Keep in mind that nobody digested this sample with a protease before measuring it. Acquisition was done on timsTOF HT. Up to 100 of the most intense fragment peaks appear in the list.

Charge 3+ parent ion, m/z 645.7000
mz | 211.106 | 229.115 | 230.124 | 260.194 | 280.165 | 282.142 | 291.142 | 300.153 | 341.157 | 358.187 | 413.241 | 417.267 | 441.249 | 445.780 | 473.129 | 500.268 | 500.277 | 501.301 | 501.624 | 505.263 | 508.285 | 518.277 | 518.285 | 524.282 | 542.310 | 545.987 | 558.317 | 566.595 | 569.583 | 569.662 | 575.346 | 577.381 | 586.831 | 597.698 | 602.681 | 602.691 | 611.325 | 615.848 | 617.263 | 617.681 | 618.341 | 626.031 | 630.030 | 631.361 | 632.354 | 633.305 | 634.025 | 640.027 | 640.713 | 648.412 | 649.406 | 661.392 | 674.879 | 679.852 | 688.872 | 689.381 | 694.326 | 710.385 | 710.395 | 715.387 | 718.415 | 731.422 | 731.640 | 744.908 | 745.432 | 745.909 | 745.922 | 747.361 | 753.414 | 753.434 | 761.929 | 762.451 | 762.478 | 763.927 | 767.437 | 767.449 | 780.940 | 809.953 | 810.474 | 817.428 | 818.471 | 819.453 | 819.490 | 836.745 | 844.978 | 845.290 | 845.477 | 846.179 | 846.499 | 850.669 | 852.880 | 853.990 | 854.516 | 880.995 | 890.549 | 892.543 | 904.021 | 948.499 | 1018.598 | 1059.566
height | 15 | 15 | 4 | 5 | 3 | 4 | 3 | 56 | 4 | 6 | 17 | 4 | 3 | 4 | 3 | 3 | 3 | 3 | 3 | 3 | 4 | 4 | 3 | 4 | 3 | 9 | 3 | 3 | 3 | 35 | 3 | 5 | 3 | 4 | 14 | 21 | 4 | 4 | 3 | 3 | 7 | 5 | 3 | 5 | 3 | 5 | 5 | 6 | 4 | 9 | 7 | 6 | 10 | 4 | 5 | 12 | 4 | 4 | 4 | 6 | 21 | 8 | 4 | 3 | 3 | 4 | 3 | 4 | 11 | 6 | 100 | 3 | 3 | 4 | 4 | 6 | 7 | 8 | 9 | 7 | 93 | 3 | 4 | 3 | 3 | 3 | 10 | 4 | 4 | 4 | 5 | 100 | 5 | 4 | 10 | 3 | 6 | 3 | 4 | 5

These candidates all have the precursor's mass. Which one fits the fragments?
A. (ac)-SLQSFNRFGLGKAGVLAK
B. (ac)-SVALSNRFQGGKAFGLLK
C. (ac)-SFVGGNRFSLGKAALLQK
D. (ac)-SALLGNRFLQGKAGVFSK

Option B, (ac)-SVALSNRFQGGKAFGLLK. Count the b and y ions that match: 0 for A, 17 for B, 0 for C and 0 for D.

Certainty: 99%
Annotation:
mz,ion
260.194,y2
577.381,y5
648.412,y6
417.267,y8++
890.549,y9
445.780,y9++
1018.598,y10
661.392,y12++
718.415,y13++
761.929,y14++
818.471,y15++
545.987,y15+++
853.990,y16++
569.662,y16+++
229.115,b2
300.153,b3
413.241,b4
500.268,b5
679.852,b13++
501.301,y10-NH3++
753.414,y14-NH3++
809.953,y15-NH3++
844.978,y16-H2O++
845.477,y16-NH3++
211.106,b2-H2O
282.142,b3-H2O
640.027,prec-NH3+++
358.187,int. SNR